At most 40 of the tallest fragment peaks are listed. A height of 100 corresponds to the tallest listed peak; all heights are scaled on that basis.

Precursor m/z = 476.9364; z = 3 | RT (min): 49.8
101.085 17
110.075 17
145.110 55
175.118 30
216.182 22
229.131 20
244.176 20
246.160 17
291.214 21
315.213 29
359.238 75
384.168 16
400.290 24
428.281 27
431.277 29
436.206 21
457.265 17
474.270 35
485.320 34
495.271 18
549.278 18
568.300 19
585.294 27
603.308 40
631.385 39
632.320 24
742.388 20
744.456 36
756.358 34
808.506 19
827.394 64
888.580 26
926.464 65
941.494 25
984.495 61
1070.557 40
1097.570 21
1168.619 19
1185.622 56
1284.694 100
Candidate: [iTRAQ4plex]-VALGANREDLAR
Conf.: 0.99
Modified residues: an iTRAQ 4-plex tag on the N-terminus; Formula: C57[13C]3H105N20[15N]O19; Calculated monoisotopic mass: 1427.7967 Da; Precursor mass error: -6.5 ppm; Intensity explained: 56%; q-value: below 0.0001; Source protein: PspA/IM30 family protein (DN052_15695, A0A2W1KBP1); Location: 77-88; Species: Acidithiobacillus ferrooxidans; Measured neutral mass: 1427.787 Da; Order taken from the database: L3-G4, A5-R7
Fragment ions:
101.085 17 ?
110.075 17 ?
145.110 55 cleaved tag
175.118 30 y1
216.182 22 a1
229.131 20 y2-NH3
244.176 20 b1
246.160 17 y2
291.214 21 ?
315.213 29 b2
359.238 75 y3
384.168 16 ?
400.290 24 ?
428.281 27 ?
431.277 29 ?
436.206 21 ?
457.265 17 ?
474.270 35 y4
485.320 34 b4
495.271 18 ?
549.278 18 y10-NH3^2
568.300 19 ?
585.294 27 y5-H2O
603.308 40 y5
631.385 39 ?
632.320 24 ?
742.388 20 y6-NH3
744.456 36 ?
756.358 34 ?
808.506 19 b7-H2O
827.394 64 ?
888.580 26 ?
926.464 65 y8-H2O
941.494 25 ?
984.495 61 y9-NH3
1070.557 40 b9
1097.570 21 y10-NH3
1168.619 19 y11-NH3
1185.622 56 y11
1284.694 100 ?

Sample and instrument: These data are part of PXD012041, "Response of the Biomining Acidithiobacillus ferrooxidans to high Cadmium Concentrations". In terms of species, the sample is from Acidithiobacillus ferrooxidans ATCC 53993. Recorded for this sample: strain: ATCC 53993; material: cells; itraq mix: control (114), adapted to 100 mM CdSO4 (115), 60 min shock in 75 mM CdSO4 (116). Proteolytic enzyme: trypsin. Source instrument: TripleTOF 5600.